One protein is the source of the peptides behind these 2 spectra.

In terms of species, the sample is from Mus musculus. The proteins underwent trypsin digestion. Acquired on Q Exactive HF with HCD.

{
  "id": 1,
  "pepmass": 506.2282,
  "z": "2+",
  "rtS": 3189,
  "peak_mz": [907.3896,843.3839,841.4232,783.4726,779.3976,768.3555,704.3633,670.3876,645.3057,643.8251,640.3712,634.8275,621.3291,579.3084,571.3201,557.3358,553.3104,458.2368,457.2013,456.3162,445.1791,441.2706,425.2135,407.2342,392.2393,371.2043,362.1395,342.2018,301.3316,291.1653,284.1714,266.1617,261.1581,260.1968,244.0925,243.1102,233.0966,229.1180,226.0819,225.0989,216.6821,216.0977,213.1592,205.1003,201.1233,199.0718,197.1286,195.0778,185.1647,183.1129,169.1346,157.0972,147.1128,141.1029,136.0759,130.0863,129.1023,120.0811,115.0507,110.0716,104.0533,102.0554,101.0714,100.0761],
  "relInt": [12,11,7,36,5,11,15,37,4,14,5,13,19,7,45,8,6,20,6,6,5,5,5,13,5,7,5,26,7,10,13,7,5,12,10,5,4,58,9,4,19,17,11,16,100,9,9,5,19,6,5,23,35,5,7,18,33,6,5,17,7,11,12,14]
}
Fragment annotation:
y1: 147.1128
y2: 260.1968
y3: 407.2342
y5: 621.3291
y6: 768.3555
b2: 244.0925
y1-18: 129.1023
y1-17: 130.0863
y6-64: 704.3633
b2-18: 226.0819
a2: 216.0977
imm. E: 102.0554
imm. M: 104.0533
Candidates, best first:
1. NEM(+15.99)DVM(+15.99)IK | 99%
Looks chimeric with: DILVLSSHK, 2+, precursor 506.30. Ions: b2 229.1180, y2 284.1714, b3 342.2018, y3 371.2043, b4 441.2706, y4 458.2368, y5 571.3201, y6 670.3876, y7 783.4726

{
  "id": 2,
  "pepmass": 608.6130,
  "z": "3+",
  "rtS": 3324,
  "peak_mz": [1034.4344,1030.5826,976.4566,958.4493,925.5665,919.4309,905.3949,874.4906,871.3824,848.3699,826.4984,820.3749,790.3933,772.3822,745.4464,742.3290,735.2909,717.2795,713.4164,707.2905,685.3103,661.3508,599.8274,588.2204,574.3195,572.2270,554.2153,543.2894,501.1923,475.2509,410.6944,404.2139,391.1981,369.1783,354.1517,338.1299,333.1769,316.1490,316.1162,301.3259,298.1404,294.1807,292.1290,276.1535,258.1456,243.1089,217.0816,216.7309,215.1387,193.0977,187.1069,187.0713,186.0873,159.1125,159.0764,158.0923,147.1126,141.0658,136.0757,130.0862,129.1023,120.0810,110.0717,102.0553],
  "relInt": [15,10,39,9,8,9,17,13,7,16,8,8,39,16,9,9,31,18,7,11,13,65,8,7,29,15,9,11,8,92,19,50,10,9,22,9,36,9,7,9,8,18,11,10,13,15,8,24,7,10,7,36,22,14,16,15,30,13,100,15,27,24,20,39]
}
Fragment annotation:
y1: 147.1126
y2: 276.1535
y3: 333.1769
y4: 404.2139
y5: 475.2509
y6: 574.3195
y7: 661.3508
y8: 790.3933
y9: 919.4309
y10: 976.4566
b4: 501.1923
b5: 588.2204
b6: 735.2909
b7: 848.3699
b8: 905.3949
b9: 1034.4344
y1-18: 129.1023
y1-17: 130.0862
y2-18: 258.1456
y3-17: 316.1490
y8-18: 772.3822
y10-18: 958.4493
b6-18: 717.2795
a7: 820.3749
int. GE-28: 159.0764
int. SV-28: 159.1125
int. GE: 187.0713
int. SV: 187.1069
int. ES: 217.0816
int. GEE: 316.1162
int. PCH: 338.1299
int. PCHSF: 572.2270
int. PCHSFI: 685.3103
imm. E: 102.0553
imm. H: 110.0717
imm. F: 120.0810
imm. Y: 136.0757
Candidates, best first:
1. YPCHSFIGEESVAAGEK | 99%

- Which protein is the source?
  Inositol monophosphatase 1 (Impa1, O55023).

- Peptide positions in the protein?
  NEMDVMIK (29-36), YPCHSFIGEESVAAGEK (62-78).

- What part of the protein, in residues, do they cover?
  Residue count: 25 covered of 277 total (9%).